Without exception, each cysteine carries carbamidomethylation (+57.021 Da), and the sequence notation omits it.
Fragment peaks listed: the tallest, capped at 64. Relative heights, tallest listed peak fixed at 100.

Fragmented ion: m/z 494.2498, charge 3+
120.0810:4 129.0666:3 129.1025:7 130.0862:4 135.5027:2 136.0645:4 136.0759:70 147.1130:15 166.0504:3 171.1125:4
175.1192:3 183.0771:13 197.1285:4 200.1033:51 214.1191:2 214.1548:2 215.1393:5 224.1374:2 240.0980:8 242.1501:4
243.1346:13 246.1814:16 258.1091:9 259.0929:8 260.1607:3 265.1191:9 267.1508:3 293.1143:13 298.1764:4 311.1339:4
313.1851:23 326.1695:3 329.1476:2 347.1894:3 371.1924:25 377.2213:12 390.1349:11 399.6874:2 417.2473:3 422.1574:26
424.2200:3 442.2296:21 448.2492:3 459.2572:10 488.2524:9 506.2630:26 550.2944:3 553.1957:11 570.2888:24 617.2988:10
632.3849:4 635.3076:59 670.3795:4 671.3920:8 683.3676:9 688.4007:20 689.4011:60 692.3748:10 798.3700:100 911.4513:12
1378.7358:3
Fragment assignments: 129.10 y1-H2O, 130.09 y1-NH3, 136.08 immonium Y, 147.11 y1, 183.08 b2-NH3, 200.10 b2, 214.15 internal QI-CO, 215.14 internal IE-CO, 240.10 internal EQ-H2O, 242.15 internal QI, 243.13 internal IE, 246.18 y2, 258.11 internal EQ, 259.09 internal EE, 265.12 internal YE-CO, 293.11 internal YE, 313.19 b3, 371.19 internal QIE, 377.22 y3, 390.13 internal EEM, 399.69 y6^2, 422.16 internal YEE, 424.22 b4-H2O, 442.23 b4, 488.25 y4-H2O, 506.26 y4, 553.20 internal YEEM, 570.29 b5, 617.30 y5-H2O, 635.31 y5, 683.37 b6, 798.37 y6, 911.45 y7
Interpretation: AQIEQIYEEMVK
P(correct): 99%
Molecular formula: C65H105N15O22S | Calculated mass: 1479.7279 Da | Explained intensity: 78% | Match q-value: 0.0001 | Observed mass: 1479.728 Da | Order not shown by the fragments: A1-Q2

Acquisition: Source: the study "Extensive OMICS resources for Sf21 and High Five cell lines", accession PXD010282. Organisms in this study: Spodoptera frugiperda and Trichoplusia ni. The sample: strain: High Five; material: cells; extract: tryptic peptides, high pH reversed-phase prefractionated; method: MaxQuant Andromeda peak list, HCD FTMS. The protease here was trypsin. Charge deconvolution was applied to those fragments whose charge was readable.